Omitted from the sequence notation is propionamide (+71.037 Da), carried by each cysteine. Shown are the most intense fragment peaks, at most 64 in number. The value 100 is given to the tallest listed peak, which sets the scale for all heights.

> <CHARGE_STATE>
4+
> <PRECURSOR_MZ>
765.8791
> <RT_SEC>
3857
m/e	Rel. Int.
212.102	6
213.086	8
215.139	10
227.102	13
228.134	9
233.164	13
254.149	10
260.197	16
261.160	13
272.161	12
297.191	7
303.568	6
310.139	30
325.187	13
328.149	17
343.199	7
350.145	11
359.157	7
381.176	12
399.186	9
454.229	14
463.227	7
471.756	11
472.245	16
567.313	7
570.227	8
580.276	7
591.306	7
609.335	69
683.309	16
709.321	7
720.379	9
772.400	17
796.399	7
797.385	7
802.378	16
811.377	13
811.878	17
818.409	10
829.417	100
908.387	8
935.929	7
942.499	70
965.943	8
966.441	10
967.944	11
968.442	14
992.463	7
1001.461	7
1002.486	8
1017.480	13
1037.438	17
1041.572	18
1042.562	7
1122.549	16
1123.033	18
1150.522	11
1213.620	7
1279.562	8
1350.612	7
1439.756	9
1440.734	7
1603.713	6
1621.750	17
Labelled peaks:
260.197 y2
609.335 y5
772.400 y6
829.417 y7
942.499 y8
471.756 y8^2
1041.572 y9
1439.756 y13
720.379 y13^2
272.161 b3
343.199 b4
472.245 b5
1621.750 b16
811.377 b16^2
254.149 b3-H2O
325.187 b4-H2O
454.229 b5-H2O
567.313 b6-H2O
802.378 b16-H2O^2
965.943 b19-H2O^2
1001.461 b20-H2O^2
227.102 internal-PE
310.139 internal-PET-H2O
328.149 internal-PET
350.145 internal-DHP
359.157 internal-GTAE
399.186 internal-PETA
463.227 internal-PHDI
811.878 b16^2 iso1
966.441 b19-H2O^2 iso1
Sequence: LGTAEIEDAMADHPAVPETAVIGYPHDIK
Posterior probability: 90%
PTMs: none
Calculated monoisotopic mass: 3059.4910 Da
Mass error: -1.2 ppm
Matched intensity: 64%
Observed mass: 3059.487 Da

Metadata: The biological material was derived from Bos taurus. Experimental condition: strain: German Holstein; material: kidney cortex and medulla; medium: total mixed ration, 15% crude protein. The peptides come from proteins digested with trypsin. Mass spectrometer used: Q Exactive HF.